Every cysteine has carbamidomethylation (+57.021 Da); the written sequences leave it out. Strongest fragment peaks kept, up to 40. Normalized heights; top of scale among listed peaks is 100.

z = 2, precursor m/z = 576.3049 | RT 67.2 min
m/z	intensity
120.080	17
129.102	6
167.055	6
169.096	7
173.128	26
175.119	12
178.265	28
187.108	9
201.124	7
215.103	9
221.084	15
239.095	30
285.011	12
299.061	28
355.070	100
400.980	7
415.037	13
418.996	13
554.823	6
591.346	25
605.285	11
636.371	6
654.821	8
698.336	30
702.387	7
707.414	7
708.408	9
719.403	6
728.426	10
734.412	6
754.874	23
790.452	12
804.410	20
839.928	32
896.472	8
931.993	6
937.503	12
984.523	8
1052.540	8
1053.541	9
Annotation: imm F (120.080) | y1-H2O (129.102) | a2 (187.108) | b2 (215.103) | y5 (591.346) | y6-NH3 (702.387) | y6 (719.403) | y7 (790.452) | y8 (937.503) | y9 (1052.540) | y9 M+1 (1053.541)
Leading candidate: VDFAQPFSLK
Est. probability: 99%
Elemental formula: C55H82N12O15
Bond coverage: 5 of 9
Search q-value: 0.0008
Species: Mus musculus
Precursor neutral mass: 1150.595 Da
Stretches of unproven order: P6-K10

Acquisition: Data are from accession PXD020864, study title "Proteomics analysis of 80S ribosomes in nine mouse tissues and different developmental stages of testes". The sample was sourced from Mus musculus. Sample conditions: material: liver; time: adult; extract: 80S ribosome (monosome) proteins. The protease used was trypsin. Spectra from Orbitrap Fusion Lumos, fragmentation method HCD.